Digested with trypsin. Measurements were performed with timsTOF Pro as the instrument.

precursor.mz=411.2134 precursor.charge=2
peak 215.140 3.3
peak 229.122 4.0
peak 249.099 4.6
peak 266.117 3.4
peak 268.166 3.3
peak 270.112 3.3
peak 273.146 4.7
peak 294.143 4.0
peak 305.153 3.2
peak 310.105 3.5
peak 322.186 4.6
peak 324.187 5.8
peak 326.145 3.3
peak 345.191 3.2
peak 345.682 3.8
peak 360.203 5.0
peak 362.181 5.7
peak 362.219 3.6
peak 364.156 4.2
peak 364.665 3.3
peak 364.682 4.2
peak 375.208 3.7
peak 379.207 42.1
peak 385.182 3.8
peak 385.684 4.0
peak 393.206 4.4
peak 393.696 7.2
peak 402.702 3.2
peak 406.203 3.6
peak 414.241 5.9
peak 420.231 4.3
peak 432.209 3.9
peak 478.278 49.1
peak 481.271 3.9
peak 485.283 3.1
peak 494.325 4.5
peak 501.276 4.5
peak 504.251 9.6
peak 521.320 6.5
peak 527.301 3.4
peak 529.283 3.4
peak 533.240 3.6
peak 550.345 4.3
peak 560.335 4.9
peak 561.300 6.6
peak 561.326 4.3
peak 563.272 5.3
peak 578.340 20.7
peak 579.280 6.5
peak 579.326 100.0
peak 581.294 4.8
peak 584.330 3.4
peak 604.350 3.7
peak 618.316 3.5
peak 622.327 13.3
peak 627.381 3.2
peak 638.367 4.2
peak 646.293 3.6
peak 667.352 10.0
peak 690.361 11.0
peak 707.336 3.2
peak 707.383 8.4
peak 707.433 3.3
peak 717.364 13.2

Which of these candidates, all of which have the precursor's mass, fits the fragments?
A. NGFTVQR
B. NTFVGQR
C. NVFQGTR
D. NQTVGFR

D: NQTVGFR.

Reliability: very likely, 90%
Fragment annotation: 579.326 y5, 478.278 y4, 379.207 y3, 690.361 y6-NH3, 707.383 y6, 362.181 y3-NH3, 322.186 y2, 345.682 y6-NH3++, 326.145 b3-H2O, 345.191 y6-H2O++, 402.702 prec-NH3++